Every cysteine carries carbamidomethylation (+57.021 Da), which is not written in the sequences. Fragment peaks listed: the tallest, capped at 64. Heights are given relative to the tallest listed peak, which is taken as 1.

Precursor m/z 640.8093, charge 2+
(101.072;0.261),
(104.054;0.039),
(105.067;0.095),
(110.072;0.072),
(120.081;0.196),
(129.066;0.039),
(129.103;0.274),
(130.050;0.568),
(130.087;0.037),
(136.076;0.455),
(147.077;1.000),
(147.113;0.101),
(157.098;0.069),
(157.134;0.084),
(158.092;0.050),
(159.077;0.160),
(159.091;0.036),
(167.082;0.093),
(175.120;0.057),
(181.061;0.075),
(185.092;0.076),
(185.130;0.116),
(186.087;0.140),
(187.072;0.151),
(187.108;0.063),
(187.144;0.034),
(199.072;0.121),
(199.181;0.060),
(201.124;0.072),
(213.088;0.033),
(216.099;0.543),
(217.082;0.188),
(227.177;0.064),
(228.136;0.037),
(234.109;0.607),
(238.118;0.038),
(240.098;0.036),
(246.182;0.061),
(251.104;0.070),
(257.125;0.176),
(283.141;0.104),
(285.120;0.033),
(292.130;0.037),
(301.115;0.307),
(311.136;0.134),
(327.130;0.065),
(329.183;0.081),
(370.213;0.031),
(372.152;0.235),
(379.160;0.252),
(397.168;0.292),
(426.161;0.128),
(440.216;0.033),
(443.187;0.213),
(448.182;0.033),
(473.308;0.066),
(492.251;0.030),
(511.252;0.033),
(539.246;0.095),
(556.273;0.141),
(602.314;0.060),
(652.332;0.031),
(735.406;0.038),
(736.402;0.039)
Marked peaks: 101.072 is Q immonium, 129.066 is y1-H2O, 130.050 is y1-NH3, 136.076 is Y immonium, 147.077 is y1, 157.134 is int AL-CO, 158.092 is int AN-CO, 159.077 is a2, 185.130 is int AL, 186.087 is int AN, 187.072 is b2, 199.181 is int LL-CO, 201.124 is int LS, 216.099 is y2-H2O, 217.082 is y2-NH3, 227.177 is int LL, 234.109 is y2, 251.104 is int YS, 257.125 is int ANA, 292.130 is int QY, 301.115 is b3, 329.183 is int LSQ, 372.152 is b4, 379.160 is y3-H2O, 397.168 is y3, 426.161 is b5-NH3, 443.187 is b5, 539.246 is b6-NH3, 556.273 is b6, 652.332 is b7-NH3
Leading candidate: DANAALLSQYSQ 0.99
Formula: C54H85N15O21
Calculated mass: 1279.6044 Da
Explained intensity: 74%
Bond coverage: 8 of 11
From protein: Uncharacterized protein (SMACR_05559, A0A8S8ZTV1)
Species: Sordaria macrospora
Precursor neutral mass: 1279.604 Da
Specificity: one end was not made by the enzyme

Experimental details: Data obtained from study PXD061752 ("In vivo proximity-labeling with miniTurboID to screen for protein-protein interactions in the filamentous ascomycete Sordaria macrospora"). Sample species: Sordaria macrospora. Proximity labeling (BioID) with a smaller miniTurboID biotin ligase was tested in the filamentous fungus Sordaria macrospora, using the STRIPAK interactor SCI1 as bait. Strains expressing SCI1-TurboID, SCI1-miniTurboID (complementing a sci1 deletion) or free TurboID (control) were grown in three biological replicates, and biotinylated proteins were enriched and identified by label-free LC-MS. The sample: material: mycelium, biotin affinity-enriched proteins; medium: Biomalt maize medium. Proteolysis was carried out with trypsin. Instrument used: Q Exactive HF. The peak lists were processed by MaxQuant, which moves fragments of known charge to their 1+ m/z.